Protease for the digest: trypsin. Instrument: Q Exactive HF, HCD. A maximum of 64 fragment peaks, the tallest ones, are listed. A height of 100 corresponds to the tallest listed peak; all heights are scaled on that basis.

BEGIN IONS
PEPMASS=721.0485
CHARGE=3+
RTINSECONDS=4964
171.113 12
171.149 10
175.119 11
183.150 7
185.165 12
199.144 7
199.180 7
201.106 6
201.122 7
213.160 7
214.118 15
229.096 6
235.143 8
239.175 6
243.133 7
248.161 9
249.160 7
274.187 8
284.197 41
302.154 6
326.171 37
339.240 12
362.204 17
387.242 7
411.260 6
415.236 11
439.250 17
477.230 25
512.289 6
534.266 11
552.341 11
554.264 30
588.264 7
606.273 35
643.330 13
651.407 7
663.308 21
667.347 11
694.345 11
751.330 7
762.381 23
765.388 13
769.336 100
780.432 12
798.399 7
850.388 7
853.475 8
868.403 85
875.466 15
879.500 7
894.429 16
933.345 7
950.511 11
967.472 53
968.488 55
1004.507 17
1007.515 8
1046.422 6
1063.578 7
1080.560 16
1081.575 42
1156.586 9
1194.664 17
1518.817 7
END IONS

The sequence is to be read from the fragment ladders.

The precursor m/z of 721.0485 at charge 3+ translates to a neutral mass of 2160.124 Da.

y series read C-terminus first; origin at water plus a proton (19.018):
y2 248.161: +229.143 = a gap consistent with K + T
y3 362.204: +114.043 = N
y4 477.230: +115.026 = D
y5 606.273: +129.043 = E
y6 769.336: +163.063 = Y
y7 868.403: +99.067 = V
y8 967.472: +99.069 = V
y9 1080.560: +113.088 = L/I
y? 1518.817: +438.257 = unidentified residues
The whole peptide (MH+) lies 642.31 above the last y ion, matching unidentified residues

The b series goes from the N-terminus, and its starting value is a proton (1.007):
b2 171.113: +170.106 = a gap consistent with A + V, or G + L/I
b3 284.197: +113.084 = L/I
b4 415.236: +131.039 = M
b5 512.289: +97.053 = P
b6 643.330: +131.041 = M
b8 853.475: +210.145 = a gap consistent with L/I + P
b9 968.488: +115.013 = D
b10 1081.575: +113.087 = L/I
b11 1194.664: +113.089 = L/I

That gives [gap 170.106]LMPM[gap 210.145]DLLVVYEDN[gap 229.143]; these steps do not settle the rest. Mass does not tell L from I, so L stands for either.

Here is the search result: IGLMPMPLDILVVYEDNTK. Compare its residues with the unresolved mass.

170.106 Da is IG, whose residues add up to 170.106.
210.145 Da is PL, whose residues add up to 210.137.
229.143 Da is TK, whose residues add up to 229.143.
The peptide's calculated mass is 2160.121 Da.

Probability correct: 99%
Peak assignments:
- b2, 171.113
- internal VV-CO, 171.149
- internal LV-CO, 185.165
- internal VV, 199.144
- internal LV, 213.160
- y2, 248.161
- b3, 284.197
- internal GLM, 302.154
- internal PLD, 326.171
- y3, 362.204
- a4, 387.242
- b4, 415.236
- y4, 477.230
- b5, 512.289
- internal PLDIL, 552.341
- internal PMPLD, 554.264
- y5-H2O, 588.264
- y5, 606.273
- b6, 643.330
- internal PLDILV, 651.407
- internal PMPLDI, 667.347
- y6-H2O, 751.330
- y6, 769.336
- y7-H2O, 850.388
- b8, 853.475
- y7, 868.403
- y8, 967.472
- b9, 968.488
- y9, 1080.560
- b10, 1081.575
- b11, 1194.664
- y13, 1518.817
Looks chimeric with: VDMVDDEELLELVEMEVR [z=3] - y1 175.119, y2 274.187, y5 663.308, y6 762.381, y7 875.466, b8 933.345, y8 1004.507